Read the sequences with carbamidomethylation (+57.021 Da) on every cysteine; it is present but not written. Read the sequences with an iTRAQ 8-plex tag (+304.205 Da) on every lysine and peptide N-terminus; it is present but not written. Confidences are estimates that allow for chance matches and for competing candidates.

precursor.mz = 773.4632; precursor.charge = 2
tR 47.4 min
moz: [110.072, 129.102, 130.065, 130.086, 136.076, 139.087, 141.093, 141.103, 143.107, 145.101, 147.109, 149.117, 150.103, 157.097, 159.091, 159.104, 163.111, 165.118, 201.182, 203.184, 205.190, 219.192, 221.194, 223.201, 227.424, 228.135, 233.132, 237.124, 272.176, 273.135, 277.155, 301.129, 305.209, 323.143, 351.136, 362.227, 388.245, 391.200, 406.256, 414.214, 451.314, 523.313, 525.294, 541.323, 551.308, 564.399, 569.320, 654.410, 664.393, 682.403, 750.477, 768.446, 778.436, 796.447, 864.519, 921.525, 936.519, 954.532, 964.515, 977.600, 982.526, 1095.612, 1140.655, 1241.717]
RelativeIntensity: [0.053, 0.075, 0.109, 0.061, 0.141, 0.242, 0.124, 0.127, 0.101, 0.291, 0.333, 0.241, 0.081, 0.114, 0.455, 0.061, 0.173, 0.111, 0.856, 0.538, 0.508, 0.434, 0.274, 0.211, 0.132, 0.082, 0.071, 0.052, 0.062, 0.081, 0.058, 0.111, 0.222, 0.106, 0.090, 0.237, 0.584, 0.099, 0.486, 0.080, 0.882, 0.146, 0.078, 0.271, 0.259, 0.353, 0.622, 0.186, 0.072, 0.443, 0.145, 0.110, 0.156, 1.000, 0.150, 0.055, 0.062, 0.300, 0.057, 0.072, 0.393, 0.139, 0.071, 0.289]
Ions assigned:
y1: 451.314
y2: 564.399
y3: 750.477
y4: 864.519
y5: 977.600
y6: 1140.655
b1: 406.256
b2: 569.320
b3: 682.403
b4: 796.447
b5: 982.526
b6: 1095.612
b2-H2O: 551.308
b3-H2O: 664.393
b4-H2O: 778.436
b5-H2O: 964.515
a2: 541.323
a3: 654.410
a4: 768.446
a5: 954.532
internal-LN: 228.135
internal-NW-CO: 273.135
internal-YL: 277.155
internal-NW: 301.129
internal-LNW: 414.214
imm. Y: 136.076
imm. W: 159.091
whole tag: 305.209
Interpretation: TYLNWIK
Confidence in the match: 0.99
Alternative assignments: none in contention
Modified residues: only the fixed ones
Molecular formula: C60[13C]14H116N16[15N]2O17
Theoretical neutral mass: 1544.9176 Da
Mass error: -3.7 ppm
Cleavages seen: 6 of 6
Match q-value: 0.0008
From protein: Ig-like domain-containing protein (A0A452EVZ5)
Protein's organism: Capra hircus
Neutral mass: 1544.912 Da

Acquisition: organism=Capra hircus. Recorded for this sample: strain: Anhui white goat; material: ovary; itraq mix: prepubertal and pubertal ovaries. Proteolysis: trypsin. The spectra were recorded on Q Exactive HF.